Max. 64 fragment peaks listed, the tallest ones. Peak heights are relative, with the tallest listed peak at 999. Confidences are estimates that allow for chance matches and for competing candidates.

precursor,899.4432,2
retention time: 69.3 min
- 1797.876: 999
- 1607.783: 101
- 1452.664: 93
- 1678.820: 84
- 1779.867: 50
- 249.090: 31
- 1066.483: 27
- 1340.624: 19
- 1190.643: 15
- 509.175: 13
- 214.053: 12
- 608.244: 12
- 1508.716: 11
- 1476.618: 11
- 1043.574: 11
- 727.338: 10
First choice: TM[Oxidation]MEVFLQEKSPAVAT
Assignment confidence: probable
Next best: TMM[Oxidation]EVFLQEKSPAVAT, outside chance
Too few site-determining ions to place the modification firmly.
PTMs: oxidation on M2 | Share of listed intensity explained: 86% | Bonds covered: 8 of 15 | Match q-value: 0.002 | From protein: Ubiquitin-associated protein 2-like (UBAP2L, Q14157) | Species: Homo sapiens | Neutral mass: 1796.872 Da
Matched peaks under the best match:
y10 1043.574
y11 1190.643
b2 249.090
b4 509.175
b5 608.244
b11 1340.624
b13 1508.716
b14 1607.783
b15 1678.820
precursor 1797.876

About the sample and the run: Organism of origin: Homo sapiens. Experimental condition: run type: fraction series; strain: SK-N-MC expressing HLA-A*02:01; material: cells; health: Ewing sarcoma; treatment: untreated; extract: HLA class I peptides (bb7.2 immunoprecipitation); fraction: 9. Digestion protocol: none (no protease). What were the spectra measured on? Orbitrap Fusion.